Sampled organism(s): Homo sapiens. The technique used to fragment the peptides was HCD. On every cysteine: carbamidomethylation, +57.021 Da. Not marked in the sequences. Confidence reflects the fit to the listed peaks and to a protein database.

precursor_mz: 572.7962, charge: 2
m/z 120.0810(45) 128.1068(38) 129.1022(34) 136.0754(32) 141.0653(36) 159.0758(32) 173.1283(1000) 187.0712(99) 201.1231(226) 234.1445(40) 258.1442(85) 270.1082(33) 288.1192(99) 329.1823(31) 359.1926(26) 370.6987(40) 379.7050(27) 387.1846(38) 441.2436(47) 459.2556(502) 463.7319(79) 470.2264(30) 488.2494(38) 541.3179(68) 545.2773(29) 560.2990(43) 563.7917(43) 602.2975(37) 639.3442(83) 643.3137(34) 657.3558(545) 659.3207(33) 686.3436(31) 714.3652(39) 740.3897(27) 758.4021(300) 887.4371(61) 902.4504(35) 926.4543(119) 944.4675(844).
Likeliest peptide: SIGETPTPGASK
Est. probability: 99%
Close rivals: none found
Modified residues: none
Monoisotopic mass: 1143.5772 Da
Precursor error: +0.6 ppm
Intensity explained: 91%
Cleavages seen: 7 of 11
Protein: Splicing factor 3B subunit 1 (SF3B1, O75533)
Residues: 322-333
Fragment ions: y1-H2O+ 129.1022, internal AS-H2O 141.0653, internal AS 159.0758, a2+ 173.1283, internal GE 187.0712, b2+ 201.1231, y2+ 234.1445, b3+ 258.1442, internal GET-H2O 270.1082, internal GET 288.1192, y7++ 329.1823, a4+ 359.1926, y8-H2O++ 370.6987, y8++ 379.7050, b4+ 387.1846, y5-H2O+ 441.2436, y5+ 459.2556, y10-H2O++ 463.7319, b5-H2O+ 470.2264, y6+ 560.2990, precursor-H2O++ 563.7917, y7-H2O+ 639.3442, y7+ 657.3558, y8-H2O+ 740.3897, y8+ 758.4021, y9+ 887.4371, y10-H2O+ 926.4543, y10+ 944.4675